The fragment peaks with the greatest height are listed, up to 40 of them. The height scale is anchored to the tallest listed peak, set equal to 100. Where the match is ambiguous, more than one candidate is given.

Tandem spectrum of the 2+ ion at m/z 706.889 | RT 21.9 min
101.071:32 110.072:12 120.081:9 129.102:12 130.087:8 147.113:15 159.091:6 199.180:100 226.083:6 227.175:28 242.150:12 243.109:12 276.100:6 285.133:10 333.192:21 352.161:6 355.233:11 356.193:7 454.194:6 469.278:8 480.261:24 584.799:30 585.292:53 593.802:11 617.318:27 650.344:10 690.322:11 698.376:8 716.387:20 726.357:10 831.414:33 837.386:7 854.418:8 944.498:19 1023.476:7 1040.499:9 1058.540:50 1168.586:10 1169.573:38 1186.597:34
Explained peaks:
* 101.071 = imm. Q
* 110.072 = imm. H
* 120.081 = imm. F
* 129.102 = y1-H2O
* 130.087 = y1-NH3
* 147.113 = y1
* 159.091 = imm. W
* 199.180 = a2
* 227.175 = b2
* 242.150 = IQ internal
* 243.109 = QN internal
* 285.133 = HF internal
* 333.192 = y2
* 352.161 = DVH internal
* 355.233 = b3
* 356.193 = IQN internal
* 469.278 = b4
* 480.261 = y3
* 584.799 = y9-H2O++
* 585.292 = y9-NH3++
* 593.802 = y9++
* 617.318 = y4
* 650.344 = y10++
* 698.376 = precursor-NH3++
* 716.387 = y5
* 831.414 = y6
* 944.498 = y7
* 1058.540 = y8
* 1168.586 = y9-H2O
* 1169.573 = y9-NH3
* 1186.597 = y9
Match: IIQNLDVHFWK
Certainty: high
Close rivals: n/a
Modifications: none; Monoisotopic mass: 1411.7612 Da; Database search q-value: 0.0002; Organism: Mus musculus; Neutral mass: 1411.763 Da

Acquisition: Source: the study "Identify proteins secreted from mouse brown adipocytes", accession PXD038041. Species of origin: Mus musculus. Sample details: strain: immortalized brown preadipocytes; material: conditioned medium of differentiated brown adipocytes; medium: serum-free medium, 24 h; extract: 3-kDa concentrated secreted proteins, in-gel tryptic digest. Proteins were digested with trypsin. The experiment used Q Exactive as its mass spectrometer.